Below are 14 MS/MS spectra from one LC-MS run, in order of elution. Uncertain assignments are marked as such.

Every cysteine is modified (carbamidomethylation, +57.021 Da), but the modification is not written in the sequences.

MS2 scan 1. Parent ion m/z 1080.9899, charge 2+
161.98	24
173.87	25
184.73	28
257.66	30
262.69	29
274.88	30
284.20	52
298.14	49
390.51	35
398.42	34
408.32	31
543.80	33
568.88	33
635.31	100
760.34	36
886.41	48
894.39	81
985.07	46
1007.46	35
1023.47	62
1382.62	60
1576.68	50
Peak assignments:
y5: 635.31
b9: 894.39
y8: 1023.47
y11: 1382.62
y13: 1576.68
b3: 298.14
y7: 886.41
y12++: 760.34
b10: 1007.46
Suggested sequence: (-17.03)-QVSSTVGHDLMHNHPYAER
Conf.: 0.99

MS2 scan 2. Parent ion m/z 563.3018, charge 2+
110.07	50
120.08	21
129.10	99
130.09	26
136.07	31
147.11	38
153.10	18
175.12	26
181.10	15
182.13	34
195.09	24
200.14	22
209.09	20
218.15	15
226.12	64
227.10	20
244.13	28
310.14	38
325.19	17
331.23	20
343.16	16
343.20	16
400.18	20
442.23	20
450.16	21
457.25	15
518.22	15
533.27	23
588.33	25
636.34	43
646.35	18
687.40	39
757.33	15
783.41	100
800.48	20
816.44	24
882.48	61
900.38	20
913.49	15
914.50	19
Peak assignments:
y6: 783.41
b2-H2O: 226.12
y7: 882.48
y5: 636.34
imm Y: 136.07
b2: 244.13
y1: 175.12
imm F: 120.08
b2-NH3: 227.10
b3-H2O: 325.19
b3: 343.20
Suggested sequence: DKVFGLYQR
Conf.: 0.85

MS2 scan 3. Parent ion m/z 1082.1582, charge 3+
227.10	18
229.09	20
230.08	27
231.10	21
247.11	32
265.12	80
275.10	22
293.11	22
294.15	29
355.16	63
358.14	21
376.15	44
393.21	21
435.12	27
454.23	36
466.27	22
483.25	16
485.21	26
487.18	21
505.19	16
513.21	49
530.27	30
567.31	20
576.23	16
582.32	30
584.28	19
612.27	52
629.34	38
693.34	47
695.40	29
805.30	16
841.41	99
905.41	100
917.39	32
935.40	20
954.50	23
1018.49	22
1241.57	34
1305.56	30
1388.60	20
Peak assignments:
y7: 905.41
y7-CH4SO: 841.41
a2: 265.12
int PEQ: 355.16
int PDYHV: 612.27
int PDYH: 513.21
y5: 693.34
b3-H2O: 376.15
y5-CH4SO: 629.34
int PEQV: 454.23
y11-CH4SO: 1241.57
b8-H2O: 917.39
y11: 1305.56
y4: 530.27
y2: 294.15
int M(+15.99)GDD: 435.12
y8-CH4SO: 954.50
b2-H2O: 275.10
y4-CH4SO: 466.27
y8: 1018.49
b2: 293.11
y3: 393.21
int TE: 231.10
b8: 935.40
int PEQVL: 567.31
y12-CH4SO: 1388.60
int NN: 229.09
int PE: 227.10
b4-H2O: 505.19
b7-NH3: 805.30
b5-H2O: 576.23
int KPEQ: 483.25
Suggested sequence: EYTEANNIKPEQVLYM(+15.99)GDDIPDYHVM(+15.99)K
Conf.: 0.90

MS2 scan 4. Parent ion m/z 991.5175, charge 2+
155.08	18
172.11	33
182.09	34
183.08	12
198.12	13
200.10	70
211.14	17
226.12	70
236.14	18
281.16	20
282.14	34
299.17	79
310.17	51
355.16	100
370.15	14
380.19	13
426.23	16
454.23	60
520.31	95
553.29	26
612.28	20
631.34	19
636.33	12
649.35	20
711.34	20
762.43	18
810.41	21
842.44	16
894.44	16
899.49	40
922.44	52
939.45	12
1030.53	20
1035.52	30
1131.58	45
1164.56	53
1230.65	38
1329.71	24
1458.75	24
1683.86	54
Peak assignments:
int PQE: 355.16
y4: 520.31
b3: 299.17
b2: 200.10
int PQ: 226.12
int VPQE: 454.23
y14: 1683.86
y2: 310.17
y9: 1131.58
y7: 899.49
y10: 1230.65
b3-NH3: 282.14
b2-H2O: 182.09
a2: 172.11
int PQEVV: 553.29
y11: 1329.71
y12: 1458.75
y5: 649.35
b3-H2O: 281.16
y8: 1030.53
y5-H2O: 631.34
y6: 762.43
int PL: 211.14
y14++: 842.44
int TMH: 370.15
int PQ-CO: 198.12
int HIE: 380.19
b2-NH3: 183.08
Suggested sequence: QAVPQEVVTMHIEPLYK
Conf.: 0.99

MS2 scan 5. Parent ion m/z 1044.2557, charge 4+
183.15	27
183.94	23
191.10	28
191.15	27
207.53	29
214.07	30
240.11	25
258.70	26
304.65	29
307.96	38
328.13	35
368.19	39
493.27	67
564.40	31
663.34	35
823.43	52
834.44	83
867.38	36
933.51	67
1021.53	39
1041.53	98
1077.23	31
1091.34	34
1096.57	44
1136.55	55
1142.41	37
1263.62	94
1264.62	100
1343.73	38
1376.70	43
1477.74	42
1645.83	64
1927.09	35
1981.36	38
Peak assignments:
y11 13C: 1264.62
y11: 1263.62
b8: 834.44
b9: 933.51
b4: 493.27
y15: 1645.83
y15++: 823.43
b10: 1096.57
y12: 1376.70
y13: 1477.74
Suggested sequence: LIHENGGLVYMDGANM(+15.99)NAQVGLTNPATIGADVCHLNLHK
Conf.: 0.35
Could also be: LIHENGGLVYM(+15.99)DGANMNAQVGLTNPATIGADVCHLNLHK (0.25)
The peaks do not settle the modification site.

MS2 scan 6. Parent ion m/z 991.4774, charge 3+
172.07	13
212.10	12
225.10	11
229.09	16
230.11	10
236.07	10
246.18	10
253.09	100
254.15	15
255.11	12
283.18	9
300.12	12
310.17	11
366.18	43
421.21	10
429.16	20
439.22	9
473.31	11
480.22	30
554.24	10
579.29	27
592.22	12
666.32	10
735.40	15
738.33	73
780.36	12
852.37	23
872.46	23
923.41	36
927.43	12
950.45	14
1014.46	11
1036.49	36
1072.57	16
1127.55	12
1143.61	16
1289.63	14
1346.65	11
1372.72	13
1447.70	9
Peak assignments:
b2: 253.09
b3: 366.18
b4: 480.22
b5: 579.29
y7: 872.46
y9: 1072.57
y10: 1143.61
y6: 735.40
y12: 1372.72
int TQ-H2O: 212.10
b7: 780.36
b8: 927.43
b10: 1127.55
y4: 473.31
a2: 225.10
b9: 1014.46
int TQ: 230.11
b6: 666.32
y2: 246.18
Suggested sequence: DHINVSNFSLDETQTQASLHFDNLVK
Conf.: 0.99

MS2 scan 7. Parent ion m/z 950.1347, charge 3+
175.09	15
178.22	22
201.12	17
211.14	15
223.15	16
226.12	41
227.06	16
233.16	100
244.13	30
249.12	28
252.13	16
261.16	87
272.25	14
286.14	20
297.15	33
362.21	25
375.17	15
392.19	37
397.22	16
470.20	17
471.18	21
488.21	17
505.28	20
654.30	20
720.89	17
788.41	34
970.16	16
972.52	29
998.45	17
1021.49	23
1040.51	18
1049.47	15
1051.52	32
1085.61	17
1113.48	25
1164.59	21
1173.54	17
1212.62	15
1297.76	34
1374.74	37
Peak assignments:
a2: 233.16
b2: 261.16
y3: 392.19
y12: 1374.74
int PAQ: 297.15
y9: 1051.52
y2-NH3: 244.13
b3: 362.21
y4: 505.28
y3-NH3: 375.17
Suggested sequence: IFTPAQEM(+15.99)QFAGHPIIGTSW(+15.99)VLMNK
Conf.: 0.75
Could also be: IFTPAQEM(+15.99)QFAGHPIIGTSWVLM(+15.99)NK (0.15)
The peaks do not settle the modification site.

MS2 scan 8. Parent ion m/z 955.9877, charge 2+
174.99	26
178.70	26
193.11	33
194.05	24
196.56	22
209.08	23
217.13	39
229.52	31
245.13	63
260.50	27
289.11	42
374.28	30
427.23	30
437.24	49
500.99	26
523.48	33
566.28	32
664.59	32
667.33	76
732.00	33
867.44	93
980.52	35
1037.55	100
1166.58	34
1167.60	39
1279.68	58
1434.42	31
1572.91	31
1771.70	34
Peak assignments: none
Suggested sequence: unknown

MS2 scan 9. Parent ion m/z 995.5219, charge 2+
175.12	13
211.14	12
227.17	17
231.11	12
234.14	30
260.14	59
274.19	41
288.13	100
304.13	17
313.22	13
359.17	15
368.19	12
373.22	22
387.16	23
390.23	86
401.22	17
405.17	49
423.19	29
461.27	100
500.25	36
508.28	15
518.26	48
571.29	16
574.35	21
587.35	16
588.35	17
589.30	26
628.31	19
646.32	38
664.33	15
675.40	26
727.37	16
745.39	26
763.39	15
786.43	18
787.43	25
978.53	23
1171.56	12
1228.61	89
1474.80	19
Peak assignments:
b4: 461.27
y11: 1228.61
y2: 274.19
int SFST: 423.19
b2: 227.17
y1: 175.12
Suggested sequence: LISFSTLPLANVTEDDVR
Conf.: 0.55

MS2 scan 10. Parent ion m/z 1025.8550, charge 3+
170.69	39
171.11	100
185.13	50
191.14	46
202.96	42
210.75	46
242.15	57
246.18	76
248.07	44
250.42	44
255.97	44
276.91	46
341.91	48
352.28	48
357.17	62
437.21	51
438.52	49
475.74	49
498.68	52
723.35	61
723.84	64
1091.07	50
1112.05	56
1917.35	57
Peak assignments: none
Suggested sequence: no peptide assigned

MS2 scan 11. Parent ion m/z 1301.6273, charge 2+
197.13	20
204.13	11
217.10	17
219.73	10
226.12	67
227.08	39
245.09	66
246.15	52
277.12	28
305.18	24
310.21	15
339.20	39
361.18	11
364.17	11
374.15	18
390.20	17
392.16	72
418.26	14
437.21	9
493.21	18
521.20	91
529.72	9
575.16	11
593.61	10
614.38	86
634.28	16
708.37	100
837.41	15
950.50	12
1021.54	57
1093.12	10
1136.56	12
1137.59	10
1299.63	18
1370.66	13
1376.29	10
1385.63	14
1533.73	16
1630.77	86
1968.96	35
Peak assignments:
y6: 708.37
b4: 521.20
y14: 1630.77
b3: 392.16
int PQ: 226.12
b2: 245.09
y9: 1021.54
y2: 246.15
b2-H2O: 227.08
int LPQ: 339.20
y17: 1968.96
int FE: 277.12
y11: 1299.63
a4: 493.21
b3-H2O: 374.15
a2: 217.10
int FEL: 390.20
y13: 1533.73
b5: 634.28
y7: 837.41
y12: 1370.66
y8: 950.50
y10: 1136.56
y3: 361.18
a3: 364.17
int HIDA: 437.21
Suggested sequence: (+42.01)-MAFELPQLPYAYDALEPHIDAR
Conf.: 0.99

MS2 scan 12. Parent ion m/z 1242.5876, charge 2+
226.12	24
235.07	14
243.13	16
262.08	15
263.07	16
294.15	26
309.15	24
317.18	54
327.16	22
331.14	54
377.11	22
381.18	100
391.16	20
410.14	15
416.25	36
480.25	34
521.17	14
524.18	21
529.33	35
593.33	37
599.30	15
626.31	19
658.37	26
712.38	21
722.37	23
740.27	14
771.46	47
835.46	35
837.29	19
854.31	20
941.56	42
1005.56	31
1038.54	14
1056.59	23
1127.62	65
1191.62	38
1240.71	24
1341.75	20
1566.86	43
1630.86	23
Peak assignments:
y3: 381.18
y11-CH4SO: 1127.62
b3: 331.14
y3-CH4SO: 317.18
y7-CH4SO: 771.46
y15-CH4SO: 1566.86
y9-CH4SO: 941.56
y11: 1191.62
y5: 593.33
y4-CH4SO: 416.25
y5-CH4SO: 529.33
y7: 835.46
y4: 480.25
y9: 1005.56
y2: 294.15
y6-CH4SO: 658.37
y12-CH4SO: 1240.71
int PQT-H2O: 309.15
y15: 1630.86
y6: 722.37
y10-CH4SO: 1056.59
int DM(+15.99)N: 377.11
int PQT: 327.16
int FDM(+15.99)N: 524.18
y13-CH4SO: 1341.75
int QFD: 391.16
b7: 854.31
int PQTIAD: 626.31
b7-NH3: 837.29
int FDM(+15.99): 410.14
b6: 740.27
Suggested sequence: MAQFDM(+15.99)NPQTIADGILELVSM(+15.99)K
Conf.: 0.99

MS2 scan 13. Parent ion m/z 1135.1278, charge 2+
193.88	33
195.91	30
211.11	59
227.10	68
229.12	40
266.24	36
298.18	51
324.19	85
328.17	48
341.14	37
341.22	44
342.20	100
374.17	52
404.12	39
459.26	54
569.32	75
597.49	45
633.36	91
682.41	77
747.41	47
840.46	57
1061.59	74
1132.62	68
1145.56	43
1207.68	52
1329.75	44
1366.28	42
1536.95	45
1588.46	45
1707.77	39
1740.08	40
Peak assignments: none
Suggested sequence: no confident match

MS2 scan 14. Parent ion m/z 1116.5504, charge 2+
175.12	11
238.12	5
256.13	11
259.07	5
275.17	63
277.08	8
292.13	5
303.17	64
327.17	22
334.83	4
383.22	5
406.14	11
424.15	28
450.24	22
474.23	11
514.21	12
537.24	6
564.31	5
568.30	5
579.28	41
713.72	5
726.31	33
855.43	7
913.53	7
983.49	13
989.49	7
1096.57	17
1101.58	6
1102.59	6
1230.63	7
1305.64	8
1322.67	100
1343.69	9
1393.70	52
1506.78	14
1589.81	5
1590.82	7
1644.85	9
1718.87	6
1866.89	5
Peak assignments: none
Suggested sequence: no confident match

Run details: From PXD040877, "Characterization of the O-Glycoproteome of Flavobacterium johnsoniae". The biological source of the sample is Flavobacterium johnsoniae UW101. Sample conditions: strain: UW101; material: soluble fraction; extract: SDS-PAGE gel bands, trypsin digest. The protease used was trypsin. Recorded on Orbitrap Fusion Lumos.